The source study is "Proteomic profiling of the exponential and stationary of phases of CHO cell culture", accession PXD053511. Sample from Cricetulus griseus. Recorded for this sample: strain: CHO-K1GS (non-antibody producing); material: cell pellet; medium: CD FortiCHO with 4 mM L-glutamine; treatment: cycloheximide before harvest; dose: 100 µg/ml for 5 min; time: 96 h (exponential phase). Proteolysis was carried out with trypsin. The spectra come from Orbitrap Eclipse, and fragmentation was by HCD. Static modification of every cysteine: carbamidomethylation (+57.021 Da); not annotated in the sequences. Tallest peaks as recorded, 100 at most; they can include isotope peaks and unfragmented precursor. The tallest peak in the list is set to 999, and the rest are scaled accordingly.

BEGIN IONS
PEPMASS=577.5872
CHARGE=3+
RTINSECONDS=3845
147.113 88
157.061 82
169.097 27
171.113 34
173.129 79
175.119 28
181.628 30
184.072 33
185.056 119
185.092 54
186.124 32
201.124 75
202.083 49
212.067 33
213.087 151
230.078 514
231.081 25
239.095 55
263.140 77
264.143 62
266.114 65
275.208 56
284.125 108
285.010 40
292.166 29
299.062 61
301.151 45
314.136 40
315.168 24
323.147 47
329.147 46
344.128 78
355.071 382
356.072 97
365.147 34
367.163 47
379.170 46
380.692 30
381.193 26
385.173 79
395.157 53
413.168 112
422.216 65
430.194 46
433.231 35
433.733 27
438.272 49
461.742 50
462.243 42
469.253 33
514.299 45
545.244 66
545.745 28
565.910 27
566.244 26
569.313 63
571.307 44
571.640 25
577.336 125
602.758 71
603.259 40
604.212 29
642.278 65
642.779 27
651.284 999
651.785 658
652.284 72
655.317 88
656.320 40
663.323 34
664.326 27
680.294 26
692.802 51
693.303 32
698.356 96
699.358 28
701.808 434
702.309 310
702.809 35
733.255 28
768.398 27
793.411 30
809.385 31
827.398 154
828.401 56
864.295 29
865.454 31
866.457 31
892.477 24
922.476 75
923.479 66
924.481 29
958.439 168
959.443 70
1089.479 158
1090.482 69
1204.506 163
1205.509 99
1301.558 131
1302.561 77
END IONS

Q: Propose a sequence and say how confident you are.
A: NN[+0.9840]VTPDMMEEMYKK (strong, 85%); or N[+0.9840]NVTPDMMEEMYKK (very weak, 10%)
The doubt is over which residue is modified.

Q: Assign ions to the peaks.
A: 651.28 y10++, 651.79 y10++ iso1, 230.08 b2+, 701.81 y11++, 702.31 y11++ iso1, 958.44 y7+, 1204.51 y9+, 1089.48 y8+, 827.40 y6+, 213.09 PD internal, 1301.56 y10+, 413.17 b4-NH3+, 1205.51 y9+ iso1, 698.36 y5+, 147.11 y1+, 173.13 VT-CO internal, 344.13 PDM internal, 1302.56 y10+ iso1, 201.12 VT internal, 652.28 y10++ iso2, 602.76 y9++, 959.44 y7+ iso1, 1090.48 y8+ iso1, 545.24 y8++, 642.28 b6+, 569.31 y4+, 275.21 y2+, 828.40 y6+ iso1, 185.09 PD-CO internal, 692.80 y11-H2O++, 202.08 a2+, 438.27 y3+, 329.15 b3+, 430.19 b4+, 301.15 a3+, 314.14 TPD internal, 603.26 y9++ iso1, 702.81 y11++ iso2, 212.07 b2-H2O+, 693.30 y11-H2O++ iso1, 809.39 y6-H2O+, 292.17 YK internal, 604.21 PDMME internal, 699.36 y5+ iso1, 545.75 y8++ iso1, 733.26 PDMMEE internal, 231.08 b2+ iso1